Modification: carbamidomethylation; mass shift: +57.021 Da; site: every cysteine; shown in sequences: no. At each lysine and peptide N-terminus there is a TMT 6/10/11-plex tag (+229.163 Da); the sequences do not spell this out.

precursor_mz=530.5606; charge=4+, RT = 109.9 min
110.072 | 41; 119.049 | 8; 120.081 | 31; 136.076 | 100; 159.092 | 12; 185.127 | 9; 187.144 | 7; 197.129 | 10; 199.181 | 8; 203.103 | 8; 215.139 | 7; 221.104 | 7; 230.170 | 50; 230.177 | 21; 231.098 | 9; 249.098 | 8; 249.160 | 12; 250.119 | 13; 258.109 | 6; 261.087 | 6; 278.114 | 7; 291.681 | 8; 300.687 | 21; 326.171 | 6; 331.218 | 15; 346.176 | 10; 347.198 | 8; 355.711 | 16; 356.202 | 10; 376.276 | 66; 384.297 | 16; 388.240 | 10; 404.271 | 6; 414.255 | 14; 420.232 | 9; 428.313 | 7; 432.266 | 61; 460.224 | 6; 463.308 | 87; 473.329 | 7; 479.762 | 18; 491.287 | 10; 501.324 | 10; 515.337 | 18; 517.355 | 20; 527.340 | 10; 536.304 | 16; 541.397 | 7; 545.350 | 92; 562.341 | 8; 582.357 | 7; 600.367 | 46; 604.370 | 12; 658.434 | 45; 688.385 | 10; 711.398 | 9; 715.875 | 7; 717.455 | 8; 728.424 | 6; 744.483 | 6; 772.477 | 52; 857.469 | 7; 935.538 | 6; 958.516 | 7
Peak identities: y(1)+ = 376.276, y(2)+ = 463.308, y(3)+ = 600.367, y(3)++ = 300.687, y(4)+ = 728.424, y(5)+ = 857.469, y(6)+ = 958.516, y(6)++ = 479.762, y(7)++ = 536.304, b(1)+ = 331.218, b(2)+ = 432.266, b(3)+ = 545.350, b(4)+ = 658.434, b(5)+ = 772.477, b(6)+ = 935.538, y(3)-H2O+ = 582.357, y(3)-H2O++ = 291.681, y(4)-NH3+ = 711.398, y(4)-H2O++ = 355.711, y(4)-NH3++ = 356.202, y(5)-H2O++ = 420.232, b(2)-H2O+ = 414.255, b(3)-H2O+ = 527.340, a(2)+ = 404.271, a(3)+ = 517.355, a(5)+ = 744.483, TL-CO internal = 187.144, TL-H2O internal = 197.129, TE-CO internal = 203.103, TL internal = 215.139, TE internal = 231.098, NY-CO internal = 250.119, EQ internal = 258.109, NY internal = 278.114, YILT internal = 491.287, Imm-H = 110.072, Imm-Y = 136.076, cleaved tag = 230.170
Rank 1: TTLLNYILTEQHSK (confidence 99%)
Modifications: only the fixed ones
Chemical formula: C90[13C]8H161N21[15N]2O28
Intensity explained: 77%
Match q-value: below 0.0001
Residues the ladder does not order: none

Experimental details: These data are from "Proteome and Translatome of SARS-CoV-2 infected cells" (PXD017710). Origin (species): Homo sapiens. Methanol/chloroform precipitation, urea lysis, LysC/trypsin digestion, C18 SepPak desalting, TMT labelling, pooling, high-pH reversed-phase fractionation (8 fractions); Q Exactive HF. Conditions of this sample: run type: fraction series; material: cells; fraction: 7. The proteins had been digested by trypsin. For these measurements the instrument was Q Exactive HF and fragmentation was done by HCD.